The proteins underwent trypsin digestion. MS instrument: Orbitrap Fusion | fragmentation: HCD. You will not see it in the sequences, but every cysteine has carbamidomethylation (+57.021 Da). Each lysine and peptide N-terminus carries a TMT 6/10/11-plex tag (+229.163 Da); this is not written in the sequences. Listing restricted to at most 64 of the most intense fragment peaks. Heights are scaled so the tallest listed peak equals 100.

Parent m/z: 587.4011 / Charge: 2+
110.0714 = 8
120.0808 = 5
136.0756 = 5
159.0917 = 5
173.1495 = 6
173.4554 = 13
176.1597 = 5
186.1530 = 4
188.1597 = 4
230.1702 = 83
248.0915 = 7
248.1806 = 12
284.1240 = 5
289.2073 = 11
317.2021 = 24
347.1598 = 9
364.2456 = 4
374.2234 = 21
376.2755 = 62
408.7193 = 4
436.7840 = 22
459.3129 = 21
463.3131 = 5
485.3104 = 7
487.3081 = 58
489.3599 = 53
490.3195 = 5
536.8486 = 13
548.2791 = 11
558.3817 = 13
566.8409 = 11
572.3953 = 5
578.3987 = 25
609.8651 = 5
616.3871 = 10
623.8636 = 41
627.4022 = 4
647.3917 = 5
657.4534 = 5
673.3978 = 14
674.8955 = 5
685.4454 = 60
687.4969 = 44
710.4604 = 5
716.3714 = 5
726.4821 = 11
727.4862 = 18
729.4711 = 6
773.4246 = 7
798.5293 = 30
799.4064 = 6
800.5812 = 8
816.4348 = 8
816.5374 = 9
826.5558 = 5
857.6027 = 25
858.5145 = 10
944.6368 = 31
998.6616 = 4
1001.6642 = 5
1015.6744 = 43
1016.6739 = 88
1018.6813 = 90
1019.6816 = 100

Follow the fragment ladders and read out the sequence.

Taking the precursor at m/z 587.4011 with its charge of 2+, we get a neutral mass of 1172.788 Da.

From the C-terminus, the y series, with water plus one proton (19.018) as its origin:
y1 376.2755: +357.2577 = K(+229.16)
y2 489.3599: +113.0844 = L/I
y4 687.4969: +198.1370 = a mass that would fit V + V
y5 800.5812: +113.0843 = L/I
y6 857.6027: +57.0215 = G
Spacing between the final y ion and MH+: 316.19 = S with the terminal +229.16

The b series is read from the N-terminus and starts from a proton (1.007):
b1 317.2021: +316.1948 = S with the terminal +229.16
b2 374.2234: +57.0213 = G
b3 487.3081: +113.0847 = L/I
b5 685.4454: +198.1373 = a mass that would fit V + V
b6 798.5293: +113.0839 = L/I
Delta (MH+ - H2O - last b): 357.26 = K(+229.16)

Reading, N- to C-terminus: SGL{198.1373}LK (unresolved stretches are given as masses). Each L may be isoleucine.

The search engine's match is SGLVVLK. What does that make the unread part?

- VV: calculated 198.137, observed 198.1373
Calculated mass 1172.790 Da; observed 1172.788 Da.

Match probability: 90%
Explained peaks:
230.1702 → intact tag
289.2073 → a1
317.2021 → b1
374.2234 → b2
376.2755 → y1
459.3129 → a3
487.3081 → b3
489.3599 → y2
578.3987 → parent-H2O++
657.4534 → a5
685.4454 → b5
687.4969 → y4
798.5293 → b6
800.5812 → y5
857.6027 → y6